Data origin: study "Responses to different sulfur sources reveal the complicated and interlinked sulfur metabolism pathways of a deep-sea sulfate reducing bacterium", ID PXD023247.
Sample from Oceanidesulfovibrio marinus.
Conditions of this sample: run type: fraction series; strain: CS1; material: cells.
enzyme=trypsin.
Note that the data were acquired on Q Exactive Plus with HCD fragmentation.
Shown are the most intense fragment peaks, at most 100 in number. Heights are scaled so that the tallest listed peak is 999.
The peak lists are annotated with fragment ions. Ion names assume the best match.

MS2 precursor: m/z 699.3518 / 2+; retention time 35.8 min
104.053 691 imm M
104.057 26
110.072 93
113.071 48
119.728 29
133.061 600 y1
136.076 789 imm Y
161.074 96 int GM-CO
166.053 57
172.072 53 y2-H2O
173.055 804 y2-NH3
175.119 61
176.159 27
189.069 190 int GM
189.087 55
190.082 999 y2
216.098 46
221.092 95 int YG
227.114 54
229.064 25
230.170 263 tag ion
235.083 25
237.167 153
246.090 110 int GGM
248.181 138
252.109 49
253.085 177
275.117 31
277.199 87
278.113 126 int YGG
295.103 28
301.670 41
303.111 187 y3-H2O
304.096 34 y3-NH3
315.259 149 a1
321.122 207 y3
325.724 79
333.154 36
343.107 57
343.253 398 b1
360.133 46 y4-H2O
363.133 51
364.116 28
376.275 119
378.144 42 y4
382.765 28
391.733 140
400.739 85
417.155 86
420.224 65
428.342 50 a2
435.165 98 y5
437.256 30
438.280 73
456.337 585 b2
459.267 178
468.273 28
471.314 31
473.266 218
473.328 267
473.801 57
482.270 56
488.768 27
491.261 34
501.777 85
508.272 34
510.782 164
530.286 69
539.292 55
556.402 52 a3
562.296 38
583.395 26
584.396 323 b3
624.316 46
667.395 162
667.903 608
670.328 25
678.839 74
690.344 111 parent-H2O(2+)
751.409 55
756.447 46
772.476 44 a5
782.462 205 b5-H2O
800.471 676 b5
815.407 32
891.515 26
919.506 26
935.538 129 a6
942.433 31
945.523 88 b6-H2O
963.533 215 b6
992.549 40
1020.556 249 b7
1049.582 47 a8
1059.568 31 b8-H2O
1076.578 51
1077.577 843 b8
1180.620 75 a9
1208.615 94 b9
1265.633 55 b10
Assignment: [TMT6plex]-IIQDTYGGMGN (very high)
Modifications: a TMT 6/10/11-plex tag on the N-terminus; Chemical formula: C57[13C]4H97N14[15N]O20S; Theoretical neutral mass: 1396.6860 Da; Bonds covered: 9 of 10; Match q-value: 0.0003; Protein: S-adenosylmethionine synthase (metK, A0A6P1ZJX8); Organism: Oceanidesulfovibrio marinus; Neutral mass: 1396.689 Da; Order not fixed by the main ion series: D4-T5